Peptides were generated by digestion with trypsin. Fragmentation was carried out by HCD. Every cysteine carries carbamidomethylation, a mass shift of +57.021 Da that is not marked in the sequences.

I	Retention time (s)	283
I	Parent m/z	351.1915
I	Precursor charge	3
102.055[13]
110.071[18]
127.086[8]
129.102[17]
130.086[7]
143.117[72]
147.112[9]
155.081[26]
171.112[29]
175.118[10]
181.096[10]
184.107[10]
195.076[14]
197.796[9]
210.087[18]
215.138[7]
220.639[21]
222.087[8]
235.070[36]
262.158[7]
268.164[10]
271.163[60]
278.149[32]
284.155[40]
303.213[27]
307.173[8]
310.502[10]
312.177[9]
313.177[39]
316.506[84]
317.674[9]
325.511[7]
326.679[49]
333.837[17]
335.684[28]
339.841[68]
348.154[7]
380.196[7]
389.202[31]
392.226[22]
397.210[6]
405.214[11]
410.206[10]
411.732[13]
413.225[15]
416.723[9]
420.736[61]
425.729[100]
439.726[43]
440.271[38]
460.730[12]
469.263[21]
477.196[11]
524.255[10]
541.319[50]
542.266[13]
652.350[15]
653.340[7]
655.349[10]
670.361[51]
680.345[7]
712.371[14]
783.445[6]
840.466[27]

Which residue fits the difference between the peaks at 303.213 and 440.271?
With a residue mass of 137.059, histidine (H) matches the gap of 137.058.

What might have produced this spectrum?
NPGLETHRK (very strong)

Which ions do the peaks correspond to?
102.055 [Imm-E] | 110.071 [Imm-H] | 129.102 [y1-H2O] | 130.086 [y1-NH3] | 147.112 [y1] | 184.107 [a2] | 195.076 [b2-NH3] | 220.639 [y3²⁺] | 262.158 [y4-H2O²⁺] | 268.164 [int. PGL] | 271.163 [y4²⁺] | 303.213 [y2] | 313.177 [y8³⁺] | 326.679 [y5-H2O²⁺] | 335.684 [y5²⁺] | 392.226 [y6²⁺] | 397.210 [int. PGLE] | 411.732 [y7-H2O²⁺] | 420.736 [y7²⁺] | 440.271 [y3] | 469.263 [y8²⁺] | 524.255 [int. ETHR] | 541.319 [y4] | 652.350 [y5-H2O] | 653.340 [y5-NH3] | 670.361 [y5] | 783.445 [y6] | 840.466 [y7]